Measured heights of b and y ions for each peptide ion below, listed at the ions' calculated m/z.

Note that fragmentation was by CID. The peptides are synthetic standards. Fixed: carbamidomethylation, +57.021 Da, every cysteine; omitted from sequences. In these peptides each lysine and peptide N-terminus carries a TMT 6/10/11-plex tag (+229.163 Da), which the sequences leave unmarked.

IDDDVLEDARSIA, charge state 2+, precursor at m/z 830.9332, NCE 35
343.254 80 b1
446.272 30 y4
458.281 180 b2
487.269 40 y9++
517.309 460 y5
544.783 20 y10++
573.308 180 b3
602.296 40 y11++
632.336 100 y6
659.810 50 y12++
686.351 160 b10++
688.335 270 b4
729.867 300 b11++
761.379 40 y7
786.409 1000 b12++
787.404 220 b5
874.463 40 y8
900.488 70 b6
973.531 180 y9
1029.530 110 b7
1088.558 140 y10
1144.557 520 b8
1203.585 90 y11
1215.594 20 b9
1318.612 70 y12

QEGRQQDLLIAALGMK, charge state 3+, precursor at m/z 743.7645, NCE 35
350.701 20 b4++
358.229 30 b1
376.276 210 y1
414.730 10 b5++
478.759 20 b6++
487.271 100 b2
507.316 160 y2
523.336 10 y8++
536.273 510 b7++
544.293 20 b3
564.338 680 y3
592.815 230 b8++
637.391 20 y10++
649.357 550 b9++
677.422 280 y4
700.394 70 b4
701.420 50 y11++
705.899 720 b10++
748.459 60 y5
765.450 30 y12++
776.936 1000 b12++
819.496 270 y6
828.453 10 b5
833.478 640 b13++
843.500 10 y13++
861.989 320 b14++
872.011 70 y14++
927.509 130 b15++
932.580 90 y7
936.532 60 y15++
1045.664 30 y8
1071.538 20 b7
1158.748 100 y9
1184.622 20 b8
1297.706 30 b9
1410.790 10 b10

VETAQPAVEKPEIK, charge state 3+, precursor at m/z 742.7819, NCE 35
329.239 101 b1
376.276 141 y1
458.281 141 b2
489.360 162 y2
536.860 354 y5++
559.329 131 b3
601.381 162 y6++
618.402 40 y3
630.366 151 b4
650.916 162 y7++
686.434 61 y8++
715.455 1000 y4
734.961 273 y9++
756.445 495 b10++
758.425 455 b5
798.990 51 y10++
804.972 40 b11++
834.508 121 y11++
855.477 30 b6
869.493 192 b12++
885.032 242 y12++
926.035 91 b13++
926.514 141 b7
949.554 293 y13++
1025.583 222 b8
1072.713 61 y5
1154.625 131 b9
1201.756 51 y6
1300.824 51 y7
1371.861 10 y8
1468.914 40 y9
1511.883 20 b10

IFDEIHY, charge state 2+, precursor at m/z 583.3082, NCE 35
319.140 250 y2
343.254 20 b1
432.224 120 y3
490.323 10 b2
492.771 1000 b6++
561.267 100 y4
605.350 230 b3
734.392 420 b4
823.362 10 y6
847.476 920 b5

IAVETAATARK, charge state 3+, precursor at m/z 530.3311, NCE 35
188.642 30 y1++
302.211 30 y3++
343.254 170 b1
352.734 20 y4++
376.276 230 y1
388.253 20 y5++
414.291 130 b2
423.772 30 y6++
474.295 610 y7++
513.360 170 b3
538.817 40 y8++
588.351 170 y9++
603.414 20 y3
607.359 160 b10++
623.869 1000 y10++
642.402 340 b4
704.462 20 y4
743.450 110 b5
775.499 30 y5
814.487 100 b6
846.536 20 y6
885.524 80 b7
947.584 30 y7
986.572 10 b8
1076.626 30 y8

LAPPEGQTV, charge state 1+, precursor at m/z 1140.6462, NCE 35
343.254 20 b1
414.291 90 b2
511.344 20 b3
630.309 60 y6
727.362 1000 y7
737.440 130 b5
794.461 20 b6
798.399 160 y8
922.520 100 b7
1023.567 90 b8

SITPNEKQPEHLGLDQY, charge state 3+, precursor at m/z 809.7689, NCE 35
310.140 18 y2
317.202 18 b1
430.286 36 b2
487.733 18 y8++
531.334 107 b3
536.259 36 y9++
595.272 36 y5
614.869 250 b7++
678.898 982 b8++
708.356 196 y6
727.424 54 b9++
742.430 54 b5
778.917 125 y11++
791.946 536 b10++
843.438 36 y12++
845.415 179 y7
860.475 1000 b11++
871.472 89 b6
917.017 393 b12++
945.528 125 b13++
948.986 54 y14++
974.458 18 y8
999.510 36 y15++
1002.070 71 b14++
1056.052 36 y16++
1059.583 393 b15++
1071.510 179 y9

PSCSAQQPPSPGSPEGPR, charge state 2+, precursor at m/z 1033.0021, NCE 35
329.193 90 y3
414.255 20 b2
555.289 80 y5
574.286 40 b3
642.321 20 y6
661.318 50 b4
699.342 10 y7
732.355 100 b5
796.395 270 y8
860.413 260 b6
883.427 80 y9
980.480 100 y10
988.472 1000 b7
1077.532 890 y11
1085.525 30 b8
1205.591 60 y12
1269.609 140 b10
1333.650 30 y13
1404.687 30 y14
1423.684 10 b12
1491.719 50 y15
1510.716 40 b13
1651.749 20 y16
1736.811 50 b15
1738.781 10 y17